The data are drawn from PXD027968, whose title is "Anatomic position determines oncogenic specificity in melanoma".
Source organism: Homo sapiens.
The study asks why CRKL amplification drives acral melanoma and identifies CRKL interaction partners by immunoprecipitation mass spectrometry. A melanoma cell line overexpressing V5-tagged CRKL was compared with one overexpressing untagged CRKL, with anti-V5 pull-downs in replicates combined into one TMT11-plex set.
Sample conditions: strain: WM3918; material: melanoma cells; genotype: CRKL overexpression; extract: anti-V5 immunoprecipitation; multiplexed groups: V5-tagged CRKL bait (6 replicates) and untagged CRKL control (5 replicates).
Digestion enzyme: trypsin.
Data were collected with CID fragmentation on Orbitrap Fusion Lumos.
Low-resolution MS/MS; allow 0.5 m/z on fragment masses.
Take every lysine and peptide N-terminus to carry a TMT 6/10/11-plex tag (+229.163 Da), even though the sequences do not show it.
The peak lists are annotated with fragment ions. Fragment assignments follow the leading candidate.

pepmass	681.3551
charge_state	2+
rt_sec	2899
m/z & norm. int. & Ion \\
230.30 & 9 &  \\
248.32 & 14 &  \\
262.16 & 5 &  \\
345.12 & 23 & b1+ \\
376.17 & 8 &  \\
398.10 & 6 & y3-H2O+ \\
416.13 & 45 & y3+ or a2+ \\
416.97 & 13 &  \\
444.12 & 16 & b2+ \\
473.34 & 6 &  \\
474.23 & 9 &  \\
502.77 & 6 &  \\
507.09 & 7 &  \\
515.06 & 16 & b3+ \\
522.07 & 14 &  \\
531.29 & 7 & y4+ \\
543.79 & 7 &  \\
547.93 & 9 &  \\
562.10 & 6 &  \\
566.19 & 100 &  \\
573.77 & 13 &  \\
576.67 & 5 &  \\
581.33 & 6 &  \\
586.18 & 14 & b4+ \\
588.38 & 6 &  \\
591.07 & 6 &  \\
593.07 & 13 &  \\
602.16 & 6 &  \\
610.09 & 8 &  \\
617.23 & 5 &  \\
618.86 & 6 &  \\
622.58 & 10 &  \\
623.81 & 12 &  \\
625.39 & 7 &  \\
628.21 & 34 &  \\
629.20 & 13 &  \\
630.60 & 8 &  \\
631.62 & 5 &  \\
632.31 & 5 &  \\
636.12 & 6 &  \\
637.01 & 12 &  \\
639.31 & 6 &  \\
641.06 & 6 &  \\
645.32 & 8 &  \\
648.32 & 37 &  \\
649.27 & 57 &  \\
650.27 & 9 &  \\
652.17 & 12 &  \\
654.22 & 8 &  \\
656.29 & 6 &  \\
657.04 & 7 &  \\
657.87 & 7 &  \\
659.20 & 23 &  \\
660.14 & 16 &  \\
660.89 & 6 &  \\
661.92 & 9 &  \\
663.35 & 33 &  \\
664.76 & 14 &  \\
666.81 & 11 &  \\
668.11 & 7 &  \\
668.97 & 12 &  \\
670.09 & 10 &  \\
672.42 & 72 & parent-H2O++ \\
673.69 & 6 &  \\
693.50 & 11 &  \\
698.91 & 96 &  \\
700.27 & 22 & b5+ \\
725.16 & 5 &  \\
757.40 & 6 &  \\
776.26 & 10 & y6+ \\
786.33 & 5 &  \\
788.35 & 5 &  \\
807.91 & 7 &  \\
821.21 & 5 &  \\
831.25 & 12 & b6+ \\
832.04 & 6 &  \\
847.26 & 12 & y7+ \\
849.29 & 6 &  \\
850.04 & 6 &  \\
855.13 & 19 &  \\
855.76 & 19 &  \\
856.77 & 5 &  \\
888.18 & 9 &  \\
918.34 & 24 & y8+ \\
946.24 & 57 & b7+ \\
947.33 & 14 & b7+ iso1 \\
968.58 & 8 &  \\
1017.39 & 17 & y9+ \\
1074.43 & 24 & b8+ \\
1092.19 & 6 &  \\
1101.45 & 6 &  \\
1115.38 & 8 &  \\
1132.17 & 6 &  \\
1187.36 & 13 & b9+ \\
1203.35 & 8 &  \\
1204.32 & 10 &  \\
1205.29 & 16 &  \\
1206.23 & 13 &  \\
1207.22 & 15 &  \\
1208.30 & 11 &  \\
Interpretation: DVAANMDQIR
Probability correct: 99%
Precursor mass error: -1.1 ppm | Matched intensity: 28% | Bond coverage: 9 of 9 | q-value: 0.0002 | Protein: SAM and SH3 domain-containing protein 1 (SASH1, O94885) | Protein positions: 1140-1149 | Species: Homo sapiens | Precursor neutral mass: 1360.696 Da | Order taken from the database: none